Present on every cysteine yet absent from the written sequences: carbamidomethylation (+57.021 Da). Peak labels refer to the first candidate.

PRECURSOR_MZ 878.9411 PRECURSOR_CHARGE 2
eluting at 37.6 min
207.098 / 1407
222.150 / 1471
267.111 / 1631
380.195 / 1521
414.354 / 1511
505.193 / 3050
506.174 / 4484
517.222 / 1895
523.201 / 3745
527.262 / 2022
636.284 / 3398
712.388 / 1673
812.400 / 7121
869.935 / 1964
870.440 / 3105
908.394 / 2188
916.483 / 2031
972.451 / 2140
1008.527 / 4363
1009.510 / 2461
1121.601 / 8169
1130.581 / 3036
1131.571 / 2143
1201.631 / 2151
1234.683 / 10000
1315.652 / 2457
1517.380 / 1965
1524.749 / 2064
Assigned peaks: 523.201 is y5; 636.284 is y6 +I; 1131.571 is y11; 267.111 is b2 +EH; 380.195 is b3 +L; 527.262 is b4 +F; 812.400 is b7 +VDA; 1008.527 is b9 +PV; 1121.601 is b10 +I; 1234.683 is b11 +I; 505.193 is y5-H2O; 506.174 is y5-NH3; 869.935 is parent-H2O++; 870.440 is parent-NH3++
Top hit: EHLFVDAPVIISSDNT
Chance of being right: 99%
Modifications: none | Matched intensity: 67% | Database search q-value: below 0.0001 | Species: Ferrimicrobium acidiphilum

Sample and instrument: Sampled organism(s): Ferrimicrobium acidiphilum DSM 19497. Digestion: trypsin. Fragmentation by HCD; spectra measured on Orbitrap Fusion.